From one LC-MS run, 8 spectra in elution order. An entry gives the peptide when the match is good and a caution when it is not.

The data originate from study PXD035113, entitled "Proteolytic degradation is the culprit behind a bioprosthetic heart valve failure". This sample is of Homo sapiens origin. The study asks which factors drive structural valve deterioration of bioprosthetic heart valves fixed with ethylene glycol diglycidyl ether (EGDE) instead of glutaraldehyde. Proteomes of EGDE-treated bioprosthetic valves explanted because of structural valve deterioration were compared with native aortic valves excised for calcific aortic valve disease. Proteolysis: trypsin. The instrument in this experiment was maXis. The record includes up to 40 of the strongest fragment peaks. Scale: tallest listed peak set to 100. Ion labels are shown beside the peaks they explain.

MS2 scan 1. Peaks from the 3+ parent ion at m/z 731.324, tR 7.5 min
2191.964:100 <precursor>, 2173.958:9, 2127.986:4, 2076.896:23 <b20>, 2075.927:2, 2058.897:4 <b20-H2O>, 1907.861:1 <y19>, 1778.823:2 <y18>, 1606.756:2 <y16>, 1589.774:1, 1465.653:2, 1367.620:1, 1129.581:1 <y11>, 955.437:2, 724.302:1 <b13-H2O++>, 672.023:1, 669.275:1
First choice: M(ox)HEGDEGPGHHHKPGLGEGTP - very likely
Theoretical neutral mass: 2190.9501 Da
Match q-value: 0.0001
Measured neutral mass: 2190.950 Da

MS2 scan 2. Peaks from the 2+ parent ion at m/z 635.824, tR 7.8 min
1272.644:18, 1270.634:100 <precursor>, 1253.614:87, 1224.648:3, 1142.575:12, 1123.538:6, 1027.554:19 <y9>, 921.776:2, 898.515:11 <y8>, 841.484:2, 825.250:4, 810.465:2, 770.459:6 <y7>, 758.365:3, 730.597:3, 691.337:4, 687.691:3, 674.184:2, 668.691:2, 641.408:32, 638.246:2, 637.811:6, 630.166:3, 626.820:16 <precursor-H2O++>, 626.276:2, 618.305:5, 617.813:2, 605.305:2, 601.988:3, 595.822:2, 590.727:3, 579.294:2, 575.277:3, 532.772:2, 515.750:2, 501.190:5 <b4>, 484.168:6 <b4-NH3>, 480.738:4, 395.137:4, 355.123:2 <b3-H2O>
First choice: ENEQSPRVSPK - very likely
Theoretical neutral mass: 1269.6313 Da
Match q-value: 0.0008
Measured neutral mass: 1269.633 Da

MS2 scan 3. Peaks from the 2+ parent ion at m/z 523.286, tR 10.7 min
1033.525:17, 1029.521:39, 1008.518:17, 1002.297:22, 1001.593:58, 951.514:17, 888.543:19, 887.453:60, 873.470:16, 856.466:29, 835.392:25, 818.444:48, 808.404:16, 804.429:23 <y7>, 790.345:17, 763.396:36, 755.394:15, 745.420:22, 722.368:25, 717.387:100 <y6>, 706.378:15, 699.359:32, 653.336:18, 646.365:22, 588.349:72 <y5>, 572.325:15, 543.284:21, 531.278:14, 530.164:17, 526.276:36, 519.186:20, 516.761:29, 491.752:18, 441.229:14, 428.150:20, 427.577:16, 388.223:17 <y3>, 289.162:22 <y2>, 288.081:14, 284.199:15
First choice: LQSESLVNR - near certain
Theoretical neutral mass: 1044.5564 Da
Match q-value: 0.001
Measured neutral mass: 1044.557 Da

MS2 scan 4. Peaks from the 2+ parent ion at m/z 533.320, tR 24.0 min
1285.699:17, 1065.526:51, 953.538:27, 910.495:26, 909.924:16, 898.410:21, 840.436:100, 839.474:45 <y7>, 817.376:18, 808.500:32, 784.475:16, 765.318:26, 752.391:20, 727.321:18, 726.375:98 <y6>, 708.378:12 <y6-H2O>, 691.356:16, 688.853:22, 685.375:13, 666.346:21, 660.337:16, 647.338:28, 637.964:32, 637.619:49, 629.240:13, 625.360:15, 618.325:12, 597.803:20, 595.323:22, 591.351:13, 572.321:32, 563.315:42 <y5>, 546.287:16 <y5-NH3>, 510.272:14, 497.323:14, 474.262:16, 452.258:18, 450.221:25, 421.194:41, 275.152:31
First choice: ILLYSSTLR - very likely
Theoretical neutral mass: 1064.6230 Da
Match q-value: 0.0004
Measured neutral mass: 1064.625 Da

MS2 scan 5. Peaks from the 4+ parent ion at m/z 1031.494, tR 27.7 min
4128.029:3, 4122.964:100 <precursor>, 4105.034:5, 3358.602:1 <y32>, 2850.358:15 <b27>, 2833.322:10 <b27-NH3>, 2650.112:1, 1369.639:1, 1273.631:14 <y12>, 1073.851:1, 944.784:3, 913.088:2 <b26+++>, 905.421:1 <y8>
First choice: IVAC(cam)ASYKPSREESSSGSSHAVMDISLPTGISANEEDLK - toss-up
Measured neutral mass: 4121.947 Da

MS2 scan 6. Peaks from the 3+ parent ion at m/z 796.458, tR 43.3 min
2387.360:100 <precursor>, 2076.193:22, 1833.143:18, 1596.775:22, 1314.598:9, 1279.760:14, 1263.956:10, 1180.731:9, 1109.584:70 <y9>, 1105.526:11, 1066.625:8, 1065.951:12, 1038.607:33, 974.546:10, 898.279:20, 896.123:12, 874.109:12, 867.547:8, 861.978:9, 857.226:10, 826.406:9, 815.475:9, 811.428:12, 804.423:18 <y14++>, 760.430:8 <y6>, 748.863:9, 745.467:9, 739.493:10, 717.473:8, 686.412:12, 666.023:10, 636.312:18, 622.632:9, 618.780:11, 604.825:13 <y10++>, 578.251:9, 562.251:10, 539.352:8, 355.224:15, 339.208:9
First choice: AGALQLLLVGDKVPHDLDMLLR - toss-up
Measured neutral mass: 2386.352 Da

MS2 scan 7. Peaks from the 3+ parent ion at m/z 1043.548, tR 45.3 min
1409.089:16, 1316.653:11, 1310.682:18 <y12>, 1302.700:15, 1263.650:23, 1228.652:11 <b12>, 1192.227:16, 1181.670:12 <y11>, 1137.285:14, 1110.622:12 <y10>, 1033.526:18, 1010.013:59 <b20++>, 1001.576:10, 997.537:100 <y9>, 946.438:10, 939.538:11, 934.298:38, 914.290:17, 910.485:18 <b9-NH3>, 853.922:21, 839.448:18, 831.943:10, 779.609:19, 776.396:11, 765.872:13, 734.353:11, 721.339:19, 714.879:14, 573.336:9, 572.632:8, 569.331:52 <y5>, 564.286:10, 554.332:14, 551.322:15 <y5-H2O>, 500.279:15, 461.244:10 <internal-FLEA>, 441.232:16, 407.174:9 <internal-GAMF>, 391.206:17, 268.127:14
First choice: AVLTIDEKGTEAAGAMFLEAIPMSIPPEVK - toss-up
Measured neutral mass: 3127.622 Da

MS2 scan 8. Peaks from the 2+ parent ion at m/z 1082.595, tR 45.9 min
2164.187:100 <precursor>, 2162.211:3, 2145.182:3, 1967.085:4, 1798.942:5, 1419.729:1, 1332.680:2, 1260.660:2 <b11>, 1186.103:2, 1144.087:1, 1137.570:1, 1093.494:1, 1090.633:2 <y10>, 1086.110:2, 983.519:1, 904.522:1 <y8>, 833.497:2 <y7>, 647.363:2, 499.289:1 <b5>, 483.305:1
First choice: AIKDAFELWSVASPLIFTR - toss-up
Measured neutral mass: 2163.175 Da